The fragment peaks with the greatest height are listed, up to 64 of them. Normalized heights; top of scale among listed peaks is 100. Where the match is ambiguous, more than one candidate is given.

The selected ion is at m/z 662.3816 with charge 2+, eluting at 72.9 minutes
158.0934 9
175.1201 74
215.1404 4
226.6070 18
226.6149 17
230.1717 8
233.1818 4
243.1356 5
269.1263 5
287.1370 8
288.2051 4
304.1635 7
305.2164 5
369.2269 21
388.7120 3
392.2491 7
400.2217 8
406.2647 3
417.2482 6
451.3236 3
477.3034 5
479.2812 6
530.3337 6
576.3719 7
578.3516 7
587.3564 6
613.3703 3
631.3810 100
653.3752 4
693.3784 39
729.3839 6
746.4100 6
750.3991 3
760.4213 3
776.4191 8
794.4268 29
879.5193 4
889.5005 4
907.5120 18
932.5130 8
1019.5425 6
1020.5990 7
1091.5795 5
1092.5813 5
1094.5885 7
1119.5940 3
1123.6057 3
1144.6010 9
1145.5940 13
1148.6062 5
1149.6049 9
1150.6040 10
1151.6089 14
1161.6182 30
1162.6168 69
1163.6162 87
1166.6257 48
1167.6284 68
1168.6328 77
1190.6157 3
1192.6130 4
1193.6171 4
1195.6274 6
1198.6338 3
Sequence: [TMTpro]-SSVDTLLER, probability 0.99
PTMs: a TMTpro tag on the N-terminus
Elemental formula: C50[13C]7H99N13[15N]2O20
Calculated mass: 1322.7366 Da
Precursor mass error: +9.1 ppm
Bonds covered: 8 of 8
Protein: Hexosaminidase D (Hexd, Q3U4H6)
Protein's organism: Mus musculus
Residues the ladder does not order: none
Matched peaks: 158.0934 y1-NH3; 175.1201 y1; 287.1370 y2-NH3; 304.1635 y2; 305.2164 cleaved tag; 392.2491 b1; 400.2217 y3-NH3; 417.2482 y3; 479.2812 b2; 530.3337 y4; 578.3516 b3; 613.3703 y5-H2O; 631.3810 y5; 653.3752 precursor-H2O 2+; 693.3784 b4; 729.3839 y6-NH3; 746.4100 y6; 776.4191 b5-H2O; 794.4268 b5; 879.5193 a6; 889.5005 b6-H2O; 907.5120 b6; 932.5130 y8; 1020.5990 b7

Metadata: Source species: Mus musculus. Recorded for this sample: run type: fraction series; material: neocortex; fraction: basic pH fraction 54. Digestion of the proteins employed trypsin. Data were collected with HCD fragmentation on Orbitrap Exploris 480.